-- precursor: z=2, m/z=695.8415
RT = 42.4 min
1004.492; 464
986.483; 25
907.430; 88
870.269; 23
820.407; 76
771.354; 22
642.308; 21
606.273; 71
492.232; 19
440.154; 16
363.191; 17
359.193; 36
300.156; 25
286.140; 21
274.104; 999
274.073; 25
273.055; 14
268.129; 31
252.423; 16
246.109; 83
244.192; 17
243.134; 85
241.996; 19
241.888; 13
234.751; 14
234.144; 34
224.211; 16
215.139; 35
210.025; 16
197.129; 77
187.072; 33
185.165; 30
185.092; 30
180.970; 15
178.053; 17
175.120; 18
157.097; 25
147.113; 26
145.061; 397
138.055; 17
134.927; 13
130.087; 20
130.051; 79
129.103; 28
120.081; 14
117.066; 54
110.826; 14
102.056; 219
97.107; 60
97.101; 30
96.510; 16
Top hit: SGEIPSTLNEESK, almost certain, 99%
Modifications: none | Chemical formula: C57H95N15O25 | Mass error: +4.4 ppm | Explained intensity: 84% | Bond coverage: 10 of 12 | Measured neutral mass: 1389.668 Da | Cleavage: one end was not made by the enzyme
Peaks accounted for: b3 = 274.104 | y9 = 1004.492 | b2 = 145.061 | imm. E = 102.056 | y8 = 907.430 | EI internal = 243.134 | a3 = 246.109 | TL-H2O internal = 197.129 | y7 = 820.407 | y5 = 606.273 | a2 = 117.066 | TL internal = 215.139 | y2 = 234.144 | GE internal = 187.072 | PST-H2O internal = 268.129 | PS internal = 185.092 | y1-H2O = 129.103 | y1 = 147.113 | GEI internal = 300.156 | y9-H2O = 986.483 | PS-CO internal = 157.097 | PST internal = 286.140 | PSTLNE internal = 642.308 | y1-NH3 = 130.087 | y4 = 492.232 | y3 = 363.191

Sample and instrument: Cleaved with trypsin. Spectra from Q Exactive Plus, fragmentation method HCD.